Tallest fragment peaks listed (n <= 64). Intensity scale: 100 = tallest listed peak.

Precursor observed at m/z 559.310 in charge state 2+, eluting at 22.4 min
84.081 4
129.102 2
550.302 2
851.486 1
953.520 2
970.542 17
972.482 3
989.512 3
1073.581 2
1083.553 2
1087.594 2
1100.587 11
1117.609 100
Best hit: KPSPRRETF
Confidence: high
Modified residues: none | Formula: C49H80N16O14 | Intensity explained: 75% | Bonds covered: 2 of 8 | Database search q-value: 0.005 | Protein: Proline/serine-rich coiled-coil protein 1 (PSRC1, Q6PGN9) | Location: 109-117 | Species: Homo sapiens | Neutral mass: 1116.605 Da | Residues whose order the peaks leave open: P2-E7, T8-F9
Peak assignments: 989.512 (y8), 851.486 (b7), 972.482 (y8-17), 550.302 (p-18^2), 1117.609 (p), 84.081 (Imm-K-17)

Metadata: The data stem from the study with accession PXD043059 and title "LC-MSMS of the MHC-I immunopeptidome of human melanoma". Organism of origin: Homo sapiens. Experimental condition: extract: MHC class I immunoprecipitated peptides. Keep in mind that nobody digested this sample with a protease before measuring it. The instrument used was orbitrap.